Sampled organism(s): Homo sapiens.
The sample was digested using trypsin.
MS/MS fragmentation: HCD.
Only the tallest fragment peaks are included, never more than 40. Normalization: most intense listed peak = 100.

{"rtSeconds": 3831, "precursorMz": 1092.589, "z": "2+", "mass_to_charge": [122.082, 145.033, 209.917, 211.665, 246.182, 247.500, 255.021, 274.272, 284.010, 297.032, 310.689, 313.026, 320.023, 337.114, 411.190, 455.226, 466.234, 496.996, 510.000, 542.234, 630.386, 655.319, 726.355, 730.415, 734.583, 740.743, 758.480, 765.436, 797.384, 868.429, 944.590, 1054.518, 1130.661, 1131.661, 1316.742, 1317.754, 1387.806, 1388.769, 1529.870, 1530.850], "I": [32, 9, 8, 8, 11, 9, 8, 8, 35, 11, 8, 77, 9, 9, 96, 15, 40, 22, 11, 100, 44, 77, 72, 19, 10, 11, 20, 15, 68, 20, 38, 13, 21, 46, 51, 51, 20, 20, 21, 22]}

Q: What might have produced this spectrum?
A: [-17.0265]-QAIDMIAAAWWSVKPSTVVK [0.99]

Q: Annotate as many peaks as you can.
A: y2 at 246.182 | y6 at 630.386 | y7 at 758.480 | y9 at 944.590 | y10 at 1130.661 | y11 at 1316.742 | y12 at 1387.806 | y14 at 1529.870 | y14^2+ at 765.436 | b4 at 411.190 | b5 at 542.234 | b6 at 655.319 | b7 at 726.355 | b8 at 797.384 | b9 at 868.429 | b10 at 1054.518 | y11 13C at 1317.754

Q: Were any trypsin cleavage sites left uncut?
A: Zero.

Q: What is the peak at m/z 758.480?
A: For m/z 758.480, the assignment is y7: the last 7 residues (KPSTVVK), charge 1+.

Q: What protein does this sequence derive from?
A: Tigger transposable element-derived protein 6 (TIGD6, Q17RP2), residues 351 to 370.